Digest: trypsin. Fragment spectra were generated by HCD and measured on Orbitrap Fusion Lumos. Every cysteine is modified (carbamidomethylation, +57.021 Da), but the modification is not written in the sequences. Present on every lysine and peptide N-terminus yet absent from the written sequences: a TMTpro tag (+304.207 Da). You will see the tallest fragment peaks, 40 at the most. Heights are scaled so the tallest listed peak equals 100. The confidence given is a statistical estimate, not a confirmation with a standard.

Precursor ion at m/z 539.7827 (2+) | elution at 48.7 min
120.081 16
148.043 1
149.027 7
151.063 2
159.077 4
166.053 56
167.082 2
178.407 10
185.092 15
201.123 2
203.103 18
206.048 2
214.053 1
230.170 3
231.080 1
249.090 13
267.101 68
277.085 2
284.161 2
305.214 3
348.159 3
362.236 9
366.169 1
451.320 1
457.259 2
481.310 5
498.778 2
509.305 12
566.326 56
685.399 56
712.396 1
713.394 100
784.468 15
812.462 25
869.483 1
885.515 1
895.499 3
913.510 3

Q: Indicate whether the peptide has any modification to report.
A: Yes, list oxidation on M7.

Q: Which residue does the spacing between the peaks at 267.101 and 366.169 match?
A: Subtraction gives 99.068, which matches the residue mass of valine (V) (99.068).

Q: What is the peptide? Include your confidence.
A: GFGFVTM(ox) (0.99)

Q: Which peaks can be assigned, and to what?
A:
mz,ion
166.053,y1
267.101,y2
366.169,y3
362.236,b1
509.305,b2
566.326,b3
713.394,b4
812.462,b5
913.510,b6
148.043,y1-H2O
203.103,y2-CH4SO
249.090,y2-H2O
348.159,y3-H2O
895.499,b6-H2O
481.310,a2
685.399,a4
784.468,a5
885.515,a6
201.123,internal-VT
120.081,immonium F
305.214,tag ion